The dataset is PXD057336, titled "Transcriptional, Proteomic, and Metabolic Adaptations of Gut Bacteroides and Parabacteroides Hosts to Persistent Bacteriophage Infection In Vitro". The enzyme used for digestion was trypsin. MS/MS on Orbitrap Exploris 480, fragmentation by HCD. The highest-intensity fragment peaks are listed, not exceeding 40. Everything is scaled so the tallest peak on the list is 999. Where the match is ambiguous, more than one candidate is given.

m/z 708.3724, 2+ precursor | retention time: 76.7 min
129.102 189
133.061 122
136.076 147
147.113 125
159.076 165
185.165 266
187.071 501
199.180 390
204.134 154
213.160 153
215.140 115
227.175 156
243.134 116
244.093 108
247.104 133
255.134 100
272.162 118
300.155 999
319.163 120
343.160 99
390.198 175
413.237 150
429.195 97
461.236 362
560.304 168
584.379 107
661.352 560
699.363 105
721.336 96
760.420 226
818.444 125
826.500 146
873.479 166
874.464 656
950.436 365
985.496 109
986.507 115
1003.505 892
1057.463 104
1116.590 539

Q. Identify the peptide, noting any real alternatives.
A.
1) DALLENVTVAADGK 0.99

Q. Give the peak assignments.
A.
300.155 → b3
1003.505 → y10
874.464 → y9
661.352 → y7
1116.590 → y11
187.071 → b2
199.180 → internal LL-CO
461.236 → y5
760.420 → y8
129.102 → y1-H2O
390.198 → y4
560.304 → y6
159.076 → a2
227.175 → internal LL
204.134 → y2
413.237 → b4
147.113 → y1
319.163 → y3
272.162 → a3
243.134 → internal LE
986.507 → y10-H2O isotope
215.140 → internal LE-CO
985.496 → y10-H2O
244.093 → internal EN
699.363 → p-H2O²⁺
343.160 → internal ENV

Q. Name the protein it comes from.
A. Phosphoenolpyruvate carboxykinase (ATP) (pckA, A6LFQ4, Parabacteroides distasonis), residues 302 to 315 (other genes whose proteins hold it: 1).

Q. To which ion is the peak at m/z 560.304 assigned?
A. The identity of the m/z 560.304 peak is y6: the last 6 residues (VAADGK), charge 1+.